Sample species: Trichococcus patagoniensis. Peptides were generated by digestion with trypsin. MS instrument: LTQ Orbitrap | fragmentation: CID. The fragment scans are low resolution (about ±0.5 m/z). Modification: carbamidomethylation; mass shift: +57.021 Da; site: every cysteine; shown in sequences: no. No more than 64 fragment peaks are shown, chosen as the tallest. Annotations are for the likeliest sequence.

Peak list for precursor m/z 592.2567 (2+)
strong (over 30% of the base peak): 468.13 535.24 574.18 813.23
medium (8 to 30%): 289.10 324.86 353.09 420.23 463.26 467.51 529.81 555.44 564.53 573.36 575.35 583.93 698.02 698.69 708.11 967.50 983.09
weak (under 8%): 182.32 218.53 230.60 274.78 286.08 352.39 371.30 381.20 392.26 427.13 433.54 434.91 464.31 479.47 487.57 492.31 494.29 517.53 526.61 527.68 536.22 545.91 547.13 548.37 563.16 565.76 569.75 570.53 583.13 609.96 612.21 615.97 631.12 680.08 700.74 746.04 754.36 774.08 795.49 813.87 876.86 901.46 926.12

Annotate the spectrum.
289.10 y2 +NR, 420.23 y3 +M, 535.24 y4 +D, 698.02 y5 +Y, 813.23 y6 +D, 983.09 y8 +GI, 371.30 b4, 353.09 b4-H2O, 468.13 b5-H2O, 536.22 y4 iso1

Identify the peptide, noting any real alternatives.
EAGIDYDMNR - 0.99